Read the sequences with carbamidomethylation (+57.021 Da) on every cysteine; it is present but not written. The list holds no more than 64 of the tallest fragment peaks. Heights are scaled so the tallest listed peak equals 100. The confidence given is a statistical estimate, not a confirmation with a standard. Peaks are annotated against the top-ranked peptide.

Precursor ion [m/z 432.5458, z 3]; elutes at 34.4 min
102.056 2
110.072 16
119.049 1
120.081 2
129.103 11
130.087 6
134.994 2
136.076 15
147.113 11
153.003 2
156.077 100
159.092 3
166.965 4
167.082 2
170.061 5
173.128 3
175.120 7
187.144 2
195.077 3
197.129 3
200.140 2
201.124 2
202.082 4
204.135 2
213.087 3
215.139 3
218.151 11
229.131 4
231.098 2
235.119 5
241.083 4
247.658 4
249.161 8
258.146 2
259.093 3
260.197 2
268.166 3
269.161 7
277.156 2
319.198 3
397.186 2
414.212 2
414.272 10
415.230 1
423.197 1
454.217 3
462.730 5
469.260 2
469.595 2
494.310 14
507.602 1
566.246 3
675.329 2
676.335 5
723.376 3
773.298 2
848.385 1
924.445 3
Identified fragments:
102.056: a1
110.072: imm H
129.103: y1-18
130.087: y1-17
147.113: y1
231.098: a2
241.083: b2-18
247.658: y4^2+
259.093: b2
260.197: y2
454.217: y8-17^2+
462.730: y8^2+
494.310: y4
Peptide matches:
1. EEISDNNPHLK (99%)
Mods: none
Matched intensity: 24%
Protein match: GrpE protein homolog (Grpel1, Q3UTB8)
Observed mass: 1294.616 Da
Order not fixed by the main ion series: S4-N7, P8-H9

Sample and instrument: The biological material was derived from Mus musculus. Recorded for this sample: material: primary hepatocytes; genotype: liver-specific Cluh knockout. Proteins were cut into peptides with trypsin. How were the spectra acquired? On Q Exactive, using HCD.